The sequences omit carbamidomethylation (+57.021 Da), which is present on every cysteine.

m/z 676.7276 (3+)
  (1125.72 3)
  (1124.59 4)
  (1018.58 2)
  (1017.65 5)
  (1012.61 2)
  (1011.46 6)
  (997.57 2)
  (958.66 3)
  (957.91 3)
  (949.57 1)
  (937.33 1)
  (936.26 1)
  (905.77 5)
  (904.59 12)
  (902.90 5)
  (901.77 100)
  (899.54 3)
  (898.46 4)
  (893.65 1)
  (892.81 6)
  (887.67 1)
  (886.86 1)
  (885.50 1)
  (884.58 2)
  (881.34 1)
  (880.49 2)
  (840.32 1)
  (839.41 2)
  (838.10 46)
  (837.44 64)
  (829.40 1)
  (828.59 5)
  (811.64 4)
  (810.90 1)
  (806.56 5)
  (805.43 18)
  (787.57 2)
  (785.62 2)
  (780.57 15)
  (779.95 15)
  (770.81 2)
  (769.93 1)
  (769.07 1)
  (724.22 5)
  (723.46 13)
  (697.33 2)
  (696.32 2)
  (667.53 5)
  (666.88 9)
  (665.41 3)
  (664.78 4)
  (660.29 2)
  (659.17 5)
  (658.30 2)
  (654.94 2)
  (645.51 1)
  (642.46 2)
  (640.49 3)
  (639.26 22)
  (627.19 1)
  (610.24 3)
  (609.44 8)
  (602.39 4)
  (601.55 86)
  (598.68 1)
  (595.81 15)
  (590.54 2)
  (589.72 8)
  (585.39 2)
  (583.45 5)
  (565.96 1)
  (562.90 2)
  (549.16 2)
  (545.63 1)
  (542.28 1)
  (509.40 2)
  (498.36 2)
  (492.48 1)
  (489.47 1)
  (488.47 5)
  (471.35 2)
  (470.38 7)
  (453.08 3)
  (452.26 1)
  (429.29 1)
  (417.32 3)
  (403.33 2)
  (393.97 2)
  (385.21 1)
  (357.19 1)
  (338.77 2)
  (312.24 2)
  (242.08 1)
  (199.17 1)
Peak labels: 417.32: y3, 488.47: y4, 805.43: y7, 403.33: y7^2+, 904.59: y8, 1017.65: y9, 509.40: y9^2+, 609.44: y11^2+, 666.88: y12^2+, 723.46: y13^2+, 779.95: y14^2+, 837.44: y15^2+, 901.77: y16^2+, 601.55: y16^3+, 639.26: y17^3+, 583.45: b5, 811.64: b7, 898.46: b8, 595.81: y16-NH3^3+ or y16-H2O^3+, 489.47: y4 iso1, 899.54: b8 iso1, 905.77: y8 iso1, 1018.58: y9 iso1
Possible sequences:
  LLKDLLDSLLVESTANKR (firm, 99%)
Mods: none
Molecular formula: C89H158N24O29
Calculated mass: 2027.1627 Da
Error: -0.8 ppm
Explained intensity: 64%
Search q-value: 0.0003
Observed mass: 2027.161 Da

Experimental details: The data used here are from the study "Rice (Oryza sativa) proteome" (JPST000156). Taxonomy: Oryza sativa. Conditions of this sample: material: undifferentiated cultured cells; extract: tryptic digest. Enzyme: trypsin. The data come from LTQ Orbitrap. MS2 resolution: low (0.5 m/z tolerance).